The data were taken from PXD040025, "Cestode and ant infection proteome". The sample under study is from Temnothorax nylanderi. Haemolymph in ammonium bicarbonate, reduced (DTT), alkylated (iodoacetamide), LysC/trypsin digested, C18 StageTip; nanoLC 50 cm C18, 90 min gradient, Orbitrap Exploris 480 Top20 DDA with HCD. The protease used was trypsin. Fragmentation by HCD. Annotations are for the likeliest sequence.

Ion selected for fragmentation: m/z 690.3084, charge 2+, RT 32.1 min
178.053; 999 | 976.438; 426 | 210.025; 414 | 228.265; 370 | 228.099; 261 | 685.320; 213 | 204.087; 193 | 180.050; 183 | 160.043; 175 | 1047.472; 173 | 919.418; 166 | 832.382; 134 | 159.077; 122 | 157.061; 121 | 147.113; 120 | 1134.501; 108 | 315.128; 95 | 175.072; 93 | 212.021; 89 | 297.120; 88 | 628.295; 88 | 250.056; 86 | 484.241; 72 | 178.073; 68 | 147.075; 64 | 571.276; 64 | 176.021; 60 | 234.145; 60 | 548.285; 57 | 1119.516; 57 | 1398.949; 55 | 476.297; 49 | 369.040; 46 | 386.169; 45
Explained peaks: {"147.113": "y1 +K", "234.145": "y2 +S", "484.241": "y4 +SY", "571.276": "y5 +S", "628.295": "y6 +G", "685.320": "y7 +G", "832.382": "y8 +F", "919.418": "y9 +S", "976.438": "y10 +G", "1047.472": "y11 +A", "1134.501": "y12 +S", "175.072": "b2 +SS", "157.061": "b2-H2O", "228.099": "b3-H2O", "315.128": "b4-H2O", "386.169": "b5-H2O", "147.075": "a2", "159.077": "int(SA)"}
Candidate: SSASAGSFGGSSYSK (confident)
Formula: C57H86N16O24 | Bond coverage: 12 of 14 | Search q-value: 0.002 | Observed mass: 1378.602 Da